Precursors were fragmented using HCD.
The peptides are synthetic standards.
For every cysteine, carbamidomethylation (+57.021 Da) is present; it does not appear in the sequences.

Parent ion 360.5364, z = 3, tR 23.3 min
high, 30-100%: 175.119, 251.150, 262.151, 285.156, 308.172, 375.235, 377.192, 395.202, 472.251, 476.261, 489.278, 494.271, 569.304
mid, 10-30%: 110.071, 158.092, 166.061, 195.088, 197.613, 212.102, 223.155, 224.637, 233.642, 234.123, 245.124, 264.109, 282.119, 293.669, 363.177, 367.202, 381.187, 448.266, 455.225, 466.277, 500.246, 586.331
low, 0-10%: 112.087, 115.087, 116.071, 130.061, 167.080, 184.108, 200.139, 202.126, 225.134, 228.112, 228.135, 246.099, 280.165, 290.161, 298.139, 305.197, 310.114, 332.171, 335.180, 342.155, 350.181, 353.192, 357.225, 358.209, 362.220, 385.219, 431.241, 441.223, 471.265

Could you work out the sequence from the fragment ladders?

The precursor at m/z 360.5364 with charge 3+ has a neutral mass of 1078.587 Da.

y series read C-terminus first; origin at water plus a proton (19.018):
y1 175.119: +156.101 = R
y2 262.151: +87.032 = S
y3 375.235: +113.084 = L/I
y4 489.278: +114.043 = N
y5 586.331: +97.053 = P
Whole peptide (MH+) minus the last y ion: 493.26 = unidentified residues

b ions: N-terminus first, starting mass one proton (1.007):
b2 251.150: +250.143 = a gap consistent with H + L/I
b3 308.172: +57.022 = G
b4 395.202: +87.030 = S
b5 494.271: +99.069 = V

Reading, N- to C-terminus: (250.143 Da)GSVPNLSR (unresolved stretches are given as masses). I and L are not distinguished.

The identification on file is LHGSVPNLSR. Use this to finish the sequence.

LH accounts for the 250.143 gap (calc. 250.143).
Peptide mass: 1078.588 Da (calculated).

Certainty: 99%
Explained peaks: 110.071 -> imm H, 112.087 -> imm R-NH3, 158.092 -> y1-NH3+, 175.119 -> y1+, 184.108 -> internal PN-CO, 195.088 -> internal HG, 200.139 -> internal NL-CO, 212.102 -> internal PN, 223.155 -> a2+, 228.135 -> internal NL, 245.124 -> y2-NH3+, 251.150 -> b2+, 262.151 -> y2+, 264.109 -> internal HGS-H2O, 282.119 -> internal HGS, 285.156 -> y5-NH3++, 290.161 -> b3-H2O+, 293.669 -> y5++, 308.172 -> b3+, 357.225 -> y3-H2O+, 358.209 -> y3-NH3+, 375.235 -> y3+, 377.192 -> b4-H2O+, 381.187 -> internal HGSV, 395.202 -> b4+, 466.277 -> a5+, 471.265 -> y4-H2O+, 472.251 -> y4-NH3+, 476.261 -> b5-H2O+, 489.278 -> y4+, 494.271 -> b5+, 569.304 -> y5-NH3+, 586.331 -> y5+